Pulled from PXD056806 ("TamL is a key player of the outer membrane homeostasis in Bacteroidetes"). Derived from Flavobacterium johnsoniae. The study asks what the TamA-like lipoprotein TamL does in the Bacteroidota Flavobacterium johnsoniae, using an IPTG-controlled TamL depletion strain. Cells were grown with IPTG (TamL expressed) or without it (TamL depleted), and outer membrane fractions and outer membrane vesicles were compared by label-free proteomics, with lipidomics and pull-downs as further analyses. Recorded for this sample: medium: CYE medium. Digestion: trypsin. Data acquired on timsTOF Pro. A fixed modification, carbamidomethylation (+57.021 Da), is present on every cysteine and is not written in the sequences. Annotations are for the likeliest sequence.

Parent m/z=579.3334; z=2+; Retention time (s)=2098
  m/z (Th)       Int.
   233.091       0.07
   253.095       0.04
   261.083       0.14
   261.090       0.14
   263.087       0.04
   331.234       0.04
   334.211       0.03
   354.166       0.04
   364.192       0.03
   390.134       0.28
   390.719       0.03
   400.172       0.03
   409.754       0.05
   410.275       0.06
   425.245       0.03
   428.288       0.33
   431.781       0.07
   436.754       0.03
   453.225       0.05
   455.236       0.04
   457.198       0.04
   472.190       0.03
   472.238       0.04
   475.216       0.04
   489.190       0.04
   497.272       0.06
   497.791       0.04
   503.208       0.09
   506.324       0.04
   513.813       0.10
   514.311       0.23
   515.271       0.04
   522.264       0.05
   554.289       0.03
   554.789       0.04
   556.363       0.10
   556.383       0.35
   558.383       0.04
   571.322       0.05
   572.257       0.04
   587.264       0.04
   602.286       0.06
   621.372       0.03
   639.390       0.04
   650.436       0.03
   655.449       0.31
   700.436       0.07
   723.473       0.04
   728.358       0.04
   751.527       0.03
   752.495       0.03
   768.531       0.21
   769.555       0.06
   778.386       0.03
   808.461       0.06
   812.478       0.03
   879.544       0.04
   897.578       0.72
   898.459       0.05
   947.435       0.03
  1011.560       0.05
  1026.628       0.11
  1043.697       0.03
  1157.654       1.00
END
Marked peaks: 331.234 = y3 | 428.288 = y4 | 556.383 = y5 | 655.449 = y6 | 768.531 = y7 | 897.578 = y8 | 1026.628 = y9 | 513.813 = y9(2+) | 261.090 = b2 | 390.134 = b3 | 503.208 = b4 | 602.286 = b5 | 898.459 = b8 | 1011.560 = b9 | 410.275 = y4-H2O | 497.272 = b9-H2O(2+) | 233.091 = a2 | 1157.654 = p
Top candidate: MEELVKPAIK
Match confidence: near certain
Modified residues: none | Elemental formula: C52H92N12O15S | Precursor mass error: -0.3 ppm | Backbone bonds with an ion: 9 of 9 | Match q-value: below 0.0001 | Organism: Flavobacterium johnsoniae | Neutral mass: 1156.652 Da | Residues whose order the peaks leave open: none